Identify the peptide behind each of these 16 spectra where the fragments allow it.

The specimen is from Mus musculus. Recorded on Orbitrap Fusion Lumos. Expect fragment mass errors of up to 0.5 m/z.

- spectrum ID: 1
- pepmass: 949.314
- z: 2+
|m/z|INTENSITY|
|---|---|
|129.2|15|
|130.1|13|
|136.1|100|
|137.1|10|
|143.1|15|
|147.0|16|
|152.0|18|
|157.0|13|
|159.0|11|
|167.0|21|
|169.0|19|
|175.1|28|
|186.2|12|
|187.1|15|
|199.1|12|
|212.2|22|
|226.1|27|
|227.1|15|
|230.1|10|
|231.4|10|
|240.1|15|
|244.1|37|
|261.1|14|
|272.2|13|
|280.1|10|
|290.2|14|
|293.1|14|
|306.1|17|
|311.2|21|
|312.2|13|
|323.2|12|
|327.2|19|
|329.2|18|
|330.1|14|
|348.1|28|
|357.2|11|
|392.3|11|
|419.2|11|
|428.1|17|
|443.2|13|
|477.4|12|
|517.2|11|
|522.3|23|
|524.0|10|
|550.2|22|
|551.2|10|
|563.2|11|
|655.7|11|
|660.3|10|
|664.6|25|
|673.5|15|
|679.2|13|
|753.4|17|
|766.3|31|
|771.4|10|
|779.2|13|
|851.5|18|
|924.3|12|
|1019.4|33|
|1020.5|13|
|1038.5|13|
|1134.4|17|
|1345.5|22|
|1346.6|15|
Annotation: b3+ at 244.1; y6+ at 766.3; y1+ at 175.1; b3-H2O+ at 226.1; y4+ or b6-H2O+ at 550.2; b2-H2O+ at 169.0; a4+ at 329.2; b2+ at 187.1; y2+ at 290.2; y2-H2O+ at 272.2; y5+ at 679.2; y3+ at 419.2; a2+ at 159.0; b4+ at 357.2; y12++ at 771.4
Peptide: ADGIPNDS[Phospho]S[Phospho]DSEMEDR
Confidence: 90%
Other candidates: n/a
PTMs: phosphorylation on S8 and phosphorylation on S9
Share of listed intensity explained: 25%
Residues whose order the peaks leave open: A1-D2, P5-D10, E12-M13

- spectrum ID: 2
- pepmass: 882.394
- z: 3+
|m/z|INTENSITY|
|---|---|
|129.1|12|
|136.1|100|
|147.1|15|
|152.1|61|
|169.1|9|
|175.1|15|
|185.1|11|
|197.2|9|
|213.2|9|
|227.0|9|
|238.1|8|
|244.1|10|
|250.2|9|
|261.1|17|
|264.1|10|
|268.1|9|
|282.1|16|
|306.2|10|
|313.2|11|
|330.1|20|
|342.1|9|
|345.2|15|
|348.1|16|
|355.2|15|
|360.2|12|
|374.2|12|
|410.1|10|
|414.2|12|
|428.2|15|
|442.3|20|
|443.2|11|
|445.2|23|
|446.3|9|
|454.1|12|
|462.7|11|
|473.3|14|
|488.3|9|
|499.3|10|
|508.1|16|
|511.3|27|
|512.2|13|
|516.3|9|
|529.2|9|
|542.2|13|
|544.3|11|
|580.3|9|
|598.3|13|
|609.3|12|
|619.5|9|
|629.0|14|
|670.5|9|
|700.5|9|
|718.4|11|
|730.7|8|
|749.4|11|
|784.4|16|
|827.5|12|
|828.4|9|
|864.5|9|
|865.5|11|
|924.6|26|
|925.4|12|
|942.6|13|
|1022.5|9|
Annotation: no ion series assigned
Peptide: no peptide assigned

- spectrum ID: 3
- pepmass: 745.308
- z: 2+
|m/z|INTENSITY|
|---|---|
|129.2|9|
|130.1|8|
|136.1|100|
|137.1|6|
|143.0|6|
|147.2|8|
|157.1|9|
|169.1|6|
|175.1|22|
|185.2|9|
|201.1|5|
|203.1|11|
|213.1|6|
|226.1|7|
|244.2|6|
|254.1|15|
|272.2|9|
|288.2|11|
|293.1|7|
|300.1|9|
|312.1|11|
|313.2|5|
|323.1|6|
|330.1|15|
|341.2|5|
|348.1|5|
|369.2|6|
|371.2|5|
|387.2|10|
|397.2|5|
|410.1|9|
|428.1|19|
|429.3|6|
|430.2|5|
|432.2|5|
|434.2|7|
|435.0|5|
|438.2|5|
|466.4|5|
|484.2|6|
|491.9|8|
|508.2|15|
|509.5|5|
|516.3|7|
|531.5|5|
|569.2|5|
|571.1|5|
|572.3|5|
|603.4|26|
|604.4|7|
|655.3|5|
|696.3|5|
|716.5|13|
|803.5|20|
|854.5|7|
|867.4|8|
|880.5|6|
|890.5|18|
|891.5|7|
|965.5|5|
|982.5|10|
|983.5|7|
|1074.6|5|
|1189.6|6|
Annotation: y5+ at 603.4; a2+ or y1+ at 175.1; y7+ at 803.5; y8+ at 890.5; y6+ at 716.5; y2+ at 288.2; b2+ at 203.1; y3+ or b4-H3PO4+ at 387.2; y1-H2O+ at 157.1; b2-H2O+ at 185.2; b3-H2O+ at 300.1; y4+ at 516.3; y8+ M+1 at 891.5; y5+ M+1 at 604.4; y11-H3PO4+ at 1189.6; y10-H3PO4+ at 1074.6
Peptide: SDDS[Phospho]DSSLSEVLR
Confidence: 80%
Other candidates: SDDSDS[Phospho]SLSEVLR (confidence 10%); S[Phospho]DDSDSSLSEVLR (confidence 5%)
Localization is not certain.

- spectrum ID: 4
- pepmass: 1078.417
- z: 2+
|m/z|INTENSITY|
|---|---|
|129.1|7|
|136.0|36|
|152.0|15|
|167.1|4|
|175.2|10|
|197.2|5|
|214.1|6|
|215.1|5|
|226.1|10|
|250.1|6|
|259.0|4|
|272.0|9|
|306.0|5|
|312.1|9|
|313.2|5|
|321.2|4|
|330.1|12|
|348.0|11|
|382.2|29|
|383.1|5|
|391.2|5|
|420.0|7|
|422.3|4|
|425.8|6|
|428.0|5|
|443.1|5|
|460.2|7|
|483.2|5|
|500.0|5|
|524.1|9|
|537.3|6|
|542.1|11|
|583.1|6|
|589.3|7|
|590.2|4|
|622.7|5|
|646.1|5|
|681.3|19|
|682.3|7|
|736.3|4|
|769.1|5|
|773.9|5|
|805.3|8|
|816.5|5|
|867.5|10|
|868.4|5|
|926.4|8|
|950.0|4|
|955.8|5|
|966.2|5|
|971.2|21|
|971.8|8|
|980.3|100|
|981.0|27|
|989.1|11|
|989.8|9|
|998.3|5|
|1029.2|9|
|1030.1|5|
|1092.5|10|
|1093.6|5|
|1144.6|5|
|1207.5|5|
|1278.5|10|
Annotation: no ion series assigned
Peptide: no confident match

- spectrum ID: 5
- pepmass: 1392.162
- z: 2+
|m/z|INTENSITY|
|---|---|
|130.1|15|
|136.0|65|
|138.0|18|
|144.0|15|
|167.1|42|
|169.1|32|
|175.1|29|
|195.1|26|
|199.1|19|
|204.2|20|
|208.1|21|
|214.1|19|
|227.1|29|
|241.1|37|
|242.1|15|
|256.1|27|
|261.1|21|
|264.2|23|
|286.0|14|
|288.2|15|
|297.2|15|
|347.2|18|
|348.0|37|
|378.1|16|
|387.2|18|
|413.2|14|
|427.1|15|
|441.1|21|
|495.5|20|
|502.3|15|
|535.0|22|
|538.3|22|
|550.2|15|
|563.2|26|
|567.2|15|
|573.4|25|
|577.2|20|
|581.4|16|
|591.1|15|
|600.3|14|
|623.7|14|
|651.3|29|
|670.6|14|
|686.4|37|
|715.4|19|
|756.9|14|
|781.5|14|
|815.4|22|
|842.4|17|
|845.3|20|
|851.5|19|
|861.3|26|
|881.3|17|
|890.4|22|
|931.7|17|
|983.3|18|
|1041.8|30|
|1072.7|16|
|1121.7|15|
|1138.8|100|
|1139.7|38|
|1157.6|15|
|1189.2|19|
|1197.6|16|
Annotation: no ion series assigned
Peptide: not identified

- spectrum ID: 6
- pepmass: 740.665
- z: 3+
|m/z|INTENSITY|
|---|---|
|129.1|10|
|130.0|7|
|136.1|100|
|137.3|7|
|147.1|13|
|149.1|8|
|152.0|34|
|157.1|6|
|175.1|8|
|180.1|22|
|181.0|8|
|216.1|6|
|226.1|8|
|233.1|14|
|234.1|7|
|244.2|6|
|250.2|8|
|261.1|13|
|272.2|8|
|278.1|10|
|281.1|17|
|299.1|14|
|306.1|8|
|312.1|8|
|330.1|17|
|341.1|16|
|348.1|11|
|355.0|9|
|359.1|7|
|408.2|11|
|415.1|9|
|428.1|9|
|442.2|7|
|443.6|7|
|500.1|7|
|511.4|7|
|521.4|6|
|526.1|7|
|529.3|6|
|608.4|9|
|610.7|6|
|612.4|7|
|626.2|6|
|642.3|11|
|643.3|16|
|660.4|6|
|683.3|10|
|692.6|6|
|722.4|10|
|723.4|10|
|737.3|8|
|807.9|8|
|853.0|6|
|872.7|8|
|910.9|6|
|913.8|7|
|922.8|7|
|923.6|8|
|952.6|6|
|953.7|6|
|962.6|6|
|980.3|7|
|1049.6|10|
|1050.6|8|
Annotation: immonium Y at 136.1; y1+ at 147.1; y5++ or b2-NH3+ at 261.1; y4+ at 408.2; y1-H2O+ at 129.1; b2+ at 278.1; y10+ at 1049.6; y6+ or y12-H2O++ at 608.4; y16-H3PO4++ at 807.9; a2+ at 250.2; y17-H3PO4++ at 872.7; y7+ at 737.3; y10+ M+1 at 1050.6; y5+ at 521.4; y2-H2O+ at 216.1; y9+ at 952.6
Peptide: YNTEGRVS[Phospho]PSPSQESLSSSK
Confidence: 60%
Other candidates: YNTEGRVSPS[Phospho]PSQESLSSSK (confidence 35%)
Localization is not certain.

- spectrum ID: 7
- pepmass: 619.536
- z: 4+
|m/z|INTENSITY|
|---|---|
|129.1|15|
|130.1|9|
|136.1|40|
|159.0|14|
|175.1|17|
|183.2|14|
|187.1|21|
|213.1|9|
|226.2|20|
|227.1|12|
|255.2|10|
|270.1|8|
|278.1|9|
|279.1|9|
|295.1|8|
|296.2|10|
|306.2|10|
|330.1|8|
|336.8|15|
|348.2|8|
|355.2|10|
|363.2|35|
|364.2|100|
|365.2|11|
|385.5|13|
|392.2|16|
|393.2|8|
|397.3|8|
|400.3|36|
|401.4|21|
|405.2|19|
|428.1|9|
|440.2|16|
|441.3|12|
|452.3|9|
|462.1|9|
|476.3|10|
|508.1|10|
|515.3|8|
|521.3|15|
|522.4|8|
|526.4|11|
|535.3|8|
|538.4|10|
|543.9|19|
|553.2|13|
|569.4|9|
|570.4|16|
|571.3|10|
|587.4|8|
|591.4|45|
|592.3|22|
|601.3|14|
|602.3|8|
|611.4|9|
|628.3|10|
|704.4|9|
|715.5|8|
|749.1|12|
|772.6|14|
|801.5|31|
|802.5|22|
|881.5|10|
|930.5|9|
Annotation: y4+ at 591.4; immonium Y at 136.1; y6+ at 801.5; y4+ M+1 at 592.3; a2+ at 187.1; y3+ at 405.2; y1+ at 175.1; b4-H3PO4+ at 440.2; b4-NH3+ at 521.3; immonium W at 159.0; y12++ at 749.1; b4+ at 538.4; b7-H3PO4+ at 881.5; y2+ at 306.2; y5+ at 704.4; y7+ at 930.5
Peptide: TIRS[Phospho]PYT[Phospho]PDEPKEPIWVMR
Confidence: 60%
Other candidates: T[Phospho]IRSPYT[Phospho]PDEPKEPIWVMR (confidence 30%)
Localization is not certain.

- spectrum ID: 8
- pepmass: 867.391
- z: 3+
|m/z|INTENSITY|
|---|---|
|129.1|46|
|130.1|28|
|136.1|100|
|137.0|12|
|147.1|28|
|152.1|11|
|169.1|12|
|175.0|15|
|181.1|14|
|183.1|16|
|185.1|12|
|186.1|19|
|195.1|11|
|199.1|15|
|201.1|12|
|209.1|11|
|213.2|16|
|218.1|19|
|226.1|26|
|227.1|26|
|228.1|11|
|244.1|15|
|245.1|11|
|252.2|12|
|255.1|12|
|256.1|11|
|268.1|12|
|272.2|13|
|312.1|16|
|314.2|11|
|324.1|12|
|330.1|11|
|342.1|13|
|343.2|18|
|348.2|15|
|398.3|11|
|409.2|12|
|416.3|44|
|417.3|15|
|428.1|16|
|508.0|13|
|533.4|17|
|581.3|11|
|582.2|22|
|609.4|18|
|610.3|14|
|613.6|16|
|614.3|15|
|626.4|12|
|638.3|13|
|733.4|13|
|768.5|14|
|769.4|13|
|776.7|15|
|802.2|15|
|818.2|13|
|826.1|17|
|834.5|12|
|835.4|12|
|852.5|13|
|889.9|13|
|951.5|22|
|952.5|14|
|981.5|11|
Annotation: no ion series assigned
Peptide: no peptide assigned

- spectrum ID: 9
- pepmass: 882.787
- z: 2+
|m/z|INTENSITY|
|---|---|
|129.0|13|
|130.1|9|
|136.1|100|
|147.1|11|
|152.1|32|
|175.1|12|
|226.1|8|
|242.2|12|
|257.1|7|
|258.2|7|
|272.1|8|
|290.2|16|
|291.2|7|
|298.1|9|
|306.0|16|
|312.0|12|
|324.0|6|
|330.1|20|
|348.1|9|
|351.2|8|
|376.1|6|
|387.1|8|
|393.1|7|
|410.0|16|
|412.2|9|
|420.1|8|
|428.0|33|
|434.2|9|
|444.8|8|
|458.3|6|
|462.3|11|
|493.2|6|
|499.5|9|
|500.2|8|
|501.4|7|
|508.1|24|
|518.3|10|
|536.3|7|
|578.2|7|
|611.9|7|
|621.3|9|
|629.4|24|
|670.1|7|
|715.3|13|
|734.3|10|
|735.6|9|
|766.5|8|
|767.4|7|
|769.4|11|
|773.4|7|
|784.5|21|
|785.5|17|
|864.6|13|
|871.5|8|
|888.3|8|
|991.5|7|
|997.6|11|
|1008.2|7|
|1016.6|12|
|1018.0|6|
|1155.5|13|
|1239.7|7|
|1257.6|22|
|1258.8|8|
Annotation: b7+ at 629.4; y1+ at 175.1; y4-H2O+ at 518.3; b10-H3PO4+ at 888.3; y8-H3PO4+ at 871.5; b10-H3PO4++ at 444.8; b9-H3PO4++ at 393.1; a2+ at 258.2; y4+ at 536.3; b4+ at 458.3
Peptide: [Acetyl]-KDDGGGGS[Phospho]SCQDHS[Phospho]GR
Confidence: 70%
Other candidates: [Acetyl]-KDDGGGGSS[Phospho]CQDHS[Phospho]GR (confidence 25%)
Localization is not certain.

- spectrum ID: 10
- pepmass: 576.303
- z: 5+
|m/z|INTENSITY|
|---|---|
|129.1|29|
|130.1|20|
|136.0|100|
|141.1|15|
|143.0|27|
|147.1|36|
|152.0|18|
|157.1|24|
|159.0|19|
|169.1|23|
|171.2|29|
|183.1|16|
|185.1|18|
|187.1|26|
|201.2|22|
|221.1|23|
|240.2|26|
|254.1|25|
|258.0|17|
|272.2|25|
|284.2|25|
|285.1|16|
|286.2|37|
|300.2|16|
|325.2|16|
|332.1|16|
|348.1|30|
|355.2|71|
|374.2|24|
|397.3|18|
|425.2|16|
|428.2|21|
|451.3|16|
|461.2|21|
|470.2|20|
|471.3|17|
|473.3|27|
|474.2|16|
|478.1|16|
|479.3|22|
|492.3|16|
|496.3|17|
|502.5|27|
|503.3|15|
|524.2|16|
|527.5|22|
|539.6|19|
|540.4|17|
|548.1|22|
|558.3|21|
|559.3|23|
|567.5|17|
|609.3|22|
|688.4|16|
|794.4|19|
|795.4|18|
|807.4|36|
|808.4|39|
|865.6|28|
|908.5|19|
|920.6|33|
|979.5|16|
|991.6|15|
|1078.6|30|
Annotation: no ion series assigned
Peptide: unknown

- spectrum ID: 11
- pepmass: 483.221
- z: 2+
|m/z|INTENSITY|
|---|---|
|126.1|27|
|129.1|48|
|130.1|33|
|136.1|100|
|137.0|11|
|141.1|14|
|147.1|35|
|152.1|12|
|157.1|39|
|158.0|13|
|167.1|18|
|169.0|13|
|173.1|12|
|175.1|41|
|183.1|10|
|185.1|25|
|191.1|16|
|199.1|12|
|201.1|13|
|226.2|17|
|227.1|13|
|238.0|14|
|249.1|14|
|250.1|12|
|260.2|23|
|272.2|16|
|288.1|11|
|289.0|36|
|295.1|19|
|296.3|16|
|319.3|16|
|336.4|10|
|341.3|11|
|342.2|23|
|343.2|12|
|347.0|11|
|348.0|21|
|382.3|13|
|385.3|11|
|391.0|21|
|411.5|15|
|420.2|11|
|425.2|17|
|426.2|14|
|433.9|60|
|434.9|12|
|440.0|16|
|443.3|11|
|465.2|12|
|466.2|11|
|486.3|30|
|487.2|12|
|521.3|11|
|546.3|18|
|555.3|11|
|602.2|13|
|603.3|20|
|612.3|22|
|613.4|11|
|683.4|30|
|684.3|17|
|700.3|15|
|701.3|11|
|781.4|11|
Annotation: prec-H3PO4++ at 433.9; y1-H2O+ at 129.1; a2+ at 157.1; y1+ at 147.1; y7-H3PO4+ at 683.4; y4+ at 486.3; b2+ at 185.1; y2+ at 260.2; y6-H3PO4+ at 612.3; b4-H2O+ at 295.1; b2-H2O+ at 167.1; y7-H3PO4+ M+1 at 684.3; b3-H2O+ at 238.0; y4+ M+1 at 487.2; y6-H3PO4+ M+1 at 613.4; y7+ at 781.4; y5-H3PO4+ at 555.3
Peptide: SPAGS[Phospho]PELK
Confidence: 90%
Other candidates: S[Phospho]PAGSPELK (confidence 5%)
Localization is not certain.
PTMs: phosphorylation on S5
Share of listed intensity explained: 34%
Residues whose order the peaks leave open: S1-P2, A3-S5, P6-E7

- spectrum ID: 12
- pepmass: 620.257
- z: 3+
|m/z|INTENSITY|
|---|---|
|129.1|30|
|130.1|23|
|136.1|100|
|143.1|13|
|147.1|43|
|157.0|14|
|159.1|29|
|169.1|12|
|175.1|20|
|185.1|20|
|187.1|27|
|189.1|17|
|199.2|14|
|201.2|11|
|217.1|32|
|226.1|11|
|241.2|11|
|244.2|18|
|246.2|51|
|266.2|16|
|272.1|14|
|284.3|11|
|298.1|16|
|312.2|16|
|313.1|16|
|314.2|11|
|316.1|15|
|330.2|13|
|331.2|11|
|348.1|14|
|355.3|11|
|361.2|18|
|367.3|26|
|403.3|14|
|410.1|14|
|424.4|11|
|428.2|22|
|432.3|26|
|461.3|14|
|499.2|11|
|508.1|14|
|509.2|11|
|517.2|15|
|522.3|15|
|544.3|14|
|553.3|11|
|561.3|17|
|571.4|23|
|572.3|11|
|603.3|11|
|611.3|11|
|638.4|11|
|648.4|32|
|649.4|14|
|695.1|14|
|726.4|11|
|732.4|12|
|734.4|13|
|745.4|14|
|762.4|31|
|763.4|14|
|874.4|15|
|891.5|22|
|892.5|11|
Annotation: y2+ at 246.2; y1+ at 147.1; y6+ at 648.4; y7+ at 762.4; y1-H2O+ at 129.1; b2+ at 187.1; y4+ at 432.3; y8+ at 891.5; y3+ at 361.2; y5+ at 561.3; b3-H2O+ at 298.1; b3+ at 316.1; y6+ M+1 at 649.4; y7-NH3+ at 745.4; y7+ M+1 at 763.4; y5-NH3+ at 544.3; b2-H2O+ at 169.1; y8+ M+1 at 892.5
Peptide: VSEEDQS[Phospho]LENSEADVK
Confidence: 80%
Other candidates: VS[Phospho]EEDQSLENSEADVK (confidence 15%)
Localization is not certain.

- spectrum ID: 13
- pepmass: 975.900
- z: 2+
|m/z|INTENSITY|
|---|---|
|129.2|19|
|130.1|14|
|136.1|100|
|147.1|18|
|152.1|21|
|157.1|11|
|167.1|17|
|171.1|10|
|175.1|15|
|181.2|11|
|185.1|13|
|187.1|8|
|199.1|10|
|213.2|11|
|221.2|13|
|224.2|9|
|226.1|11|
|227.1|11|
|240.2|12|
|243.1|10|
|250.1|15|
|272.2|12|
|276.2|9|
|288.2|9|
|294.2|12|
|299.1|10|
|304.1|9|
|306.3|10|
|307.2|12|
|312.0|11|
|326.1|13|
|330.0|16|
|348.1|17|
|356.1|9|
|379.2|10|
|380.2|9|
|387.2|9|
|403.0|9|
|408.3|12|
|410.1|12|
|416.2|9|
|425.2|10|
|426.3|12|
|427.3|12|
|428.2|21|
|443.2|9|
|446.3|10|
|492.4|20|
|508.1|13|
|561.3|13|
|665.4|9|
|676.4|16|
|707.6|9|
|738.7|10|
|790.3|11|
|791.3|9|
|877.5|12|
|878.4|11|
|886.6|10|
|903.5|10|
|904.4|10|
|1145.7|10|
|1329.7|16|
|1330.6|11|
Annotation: y4+ at 492.4; y1-H2O+ at 129.2; y1+ at 147.1; y12-H3PO4+ at 1329.7; y6-H3PO4+ at 676.4; y5-H3PO4+ at 561.3; b3+ at 326.1; y2+ at 294.2; b5-H3PO4+ at 426.3; y10-H3PO4+ at 1145.7; y8-H3PO4+ at 903.5; y2-H2O+ at 276.2
Peptide: TGS[Phospho]PTPSNQLNDS[Phospho]PTFK
Confidence: 75%
Other candidates: TGSPT[Phospho]PSNQLNDS[Phospho]PTFK (confidence 10%); T[Phospho]GSPTPSNQLNDS[Phospho]PTFK (confidence 10%)
Localization is not certain.

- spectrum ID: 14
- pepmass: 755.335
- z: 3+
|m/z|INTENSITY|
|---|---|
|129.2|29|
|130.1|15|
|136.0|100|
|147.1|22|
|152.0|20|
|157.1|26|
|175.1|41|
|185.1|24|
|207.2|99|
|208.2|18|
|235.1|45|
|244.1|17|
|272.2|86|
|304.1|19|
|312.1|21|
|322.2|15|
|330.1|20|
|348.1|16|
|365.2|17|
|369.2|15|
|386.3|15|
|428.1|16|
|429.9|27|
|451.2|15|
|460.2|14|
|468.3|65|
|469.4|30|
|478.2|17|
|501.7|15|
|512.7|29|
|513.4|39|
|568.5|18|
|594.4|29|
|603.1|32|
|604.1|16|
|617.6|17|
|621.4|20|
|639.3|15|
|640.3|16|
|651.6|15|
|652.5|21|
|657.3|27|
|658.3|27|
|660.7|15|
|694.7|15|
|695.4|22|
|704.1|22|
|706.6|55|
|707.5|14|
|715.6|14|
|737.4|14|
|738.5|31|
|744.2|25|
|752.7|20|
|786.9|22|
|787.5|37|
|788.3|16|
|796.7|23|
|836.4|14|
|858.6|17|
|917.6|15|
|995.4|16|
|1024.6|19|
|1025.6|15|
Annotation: a2+ at 207.2; y4+ at 468.3; b2+ at 235.1; y1+ at 175.1; y8++ at 513.4; y14-H3PO4++ at 787.5; y1-H2O+ at 157.1; y10++ at 652.5; y9-H3PO4+ at 1024.6; b3-H2O+ at 304.1; b5-H2O+ at 478.2; y7+ at 858.6; b3+ at 322.2; y14++ or a9+ at 836.4
Peptide: SFSSSPSPSPT[Phospho]PS[Phospho]PHRPPVR
Confidence: 40%
Other candidates: SFSSSPSPS[Phospho]PTPS[Phospho]PHRPPVR (confidence 35%); SFSSSPS[Phospho]PSPTPS[Phospho]PHRPPVR (confidence 15%)
Localization is not certain.

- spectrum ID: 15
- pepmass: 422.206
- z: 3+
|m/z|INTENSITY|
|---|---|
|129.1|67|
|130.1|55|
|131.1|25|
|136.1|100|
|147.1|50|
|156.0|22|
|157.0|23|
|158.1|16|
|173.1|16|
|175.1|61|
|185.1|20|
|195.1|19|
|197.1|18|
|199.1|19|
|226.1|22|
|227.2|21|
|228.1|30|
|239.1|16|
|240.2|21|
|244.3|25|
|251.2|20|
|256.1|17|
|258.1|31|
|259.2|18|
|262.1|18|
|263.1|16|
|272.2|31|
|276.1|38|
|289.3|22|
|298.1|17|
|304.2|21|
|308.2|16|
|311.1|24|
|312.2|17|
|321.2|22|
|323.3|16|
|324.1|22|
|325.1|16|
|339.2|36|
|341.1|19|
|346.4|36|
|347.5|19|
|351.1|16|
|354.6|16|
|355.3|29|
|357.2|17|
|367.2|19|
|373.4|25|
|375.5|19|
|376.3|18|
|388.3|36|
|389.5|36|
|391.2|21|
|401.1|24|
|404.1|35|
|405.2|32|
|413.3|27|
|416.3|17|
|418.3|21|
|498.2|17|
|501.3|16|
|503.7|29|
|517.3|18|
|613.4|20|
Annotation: a1+ or y1-H2O+ at 129.1; y1+ at 147.1; y2+ at 276.1; y6++ at 404.1; b2+ at 244.3; b3+ at 357.2
Peptide: RSLTNS[Phospho]HLEK
Confidence: 80%
Other candidates: RSLT[Phospho]NSHLEK (confidence 15%)
Localization is not certain.

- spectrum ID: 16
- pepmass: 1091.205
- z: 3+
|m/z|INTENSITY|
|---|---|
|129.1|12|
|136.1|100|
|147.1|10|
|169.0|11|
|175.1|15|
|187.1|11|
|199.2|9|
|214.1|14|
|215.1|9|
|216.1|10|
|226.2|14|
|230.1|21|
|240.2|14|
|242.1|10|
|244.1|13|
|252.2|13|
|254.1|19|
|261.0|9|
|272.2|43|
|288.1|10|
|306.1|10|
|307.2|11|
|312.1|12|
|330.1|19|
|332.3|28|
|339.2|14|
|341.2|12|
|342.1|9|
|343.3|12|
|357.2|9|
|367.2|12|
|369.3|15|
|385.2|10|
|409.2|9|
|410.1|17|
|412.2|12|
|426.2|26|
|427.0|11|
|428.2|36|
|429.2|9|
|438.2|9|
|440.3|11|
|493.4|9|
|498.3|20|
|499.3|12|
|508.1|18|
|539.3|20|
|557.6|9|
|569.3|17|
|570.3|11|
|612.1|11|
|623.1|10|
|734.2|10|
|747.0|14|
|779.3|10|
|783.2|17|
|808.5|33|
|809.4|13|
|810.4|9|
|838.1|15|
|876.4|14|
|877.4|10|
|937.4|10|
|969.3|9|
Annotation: no ion series assigned
Peptide: unidentified